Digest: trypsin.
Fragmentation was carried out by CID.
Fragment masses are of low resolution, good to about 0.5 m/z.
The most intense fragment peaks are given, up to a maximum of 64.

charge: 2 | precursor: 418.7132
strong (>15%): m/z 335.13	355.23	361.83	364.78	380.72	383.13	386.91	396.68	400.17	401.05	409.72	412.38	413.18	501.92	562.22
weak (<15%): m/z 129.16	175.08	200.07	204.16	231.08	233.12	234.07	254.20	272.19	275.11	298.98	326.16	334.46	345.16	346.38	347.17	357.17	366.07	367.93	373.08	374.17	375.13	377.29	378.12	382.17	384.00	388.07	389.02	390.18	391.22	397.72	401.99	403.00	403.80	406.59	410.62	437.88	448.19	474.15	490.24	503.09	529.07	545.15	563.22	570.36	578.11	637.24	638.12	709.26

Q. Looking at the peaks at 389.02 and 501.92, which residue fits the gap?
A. With a residue mass of 113.08, leucine or isoleucine (L/I) matches the gap of 112.90.

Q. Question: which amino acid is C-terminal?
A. That is lysine (K).

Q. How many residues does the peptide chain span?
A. It has 7 residues.

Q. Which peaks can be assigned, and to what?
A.
234.07 y2 +SK
335.13 y3 +T
448.19 y4 +I
562.22 y5 +N
275.11 b2 +(ac)-TM
389.02 b3 +N
501.92 b4 +I
545.15 y5-17
409.72 precursor-18^2
503.09 b4 isotope
563.22 y5 isotope

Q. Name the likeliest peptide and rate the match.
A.
- (ac)-TMNITSK (confidence 98%)

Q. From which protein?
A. Ribosome-associated factor Y (yfiA, P0AD51), residues 2 to 8.

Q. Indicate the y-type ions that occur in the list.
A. y2, y3, y4 and y5.

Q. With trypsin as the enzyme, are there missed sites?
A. Zero missed sites.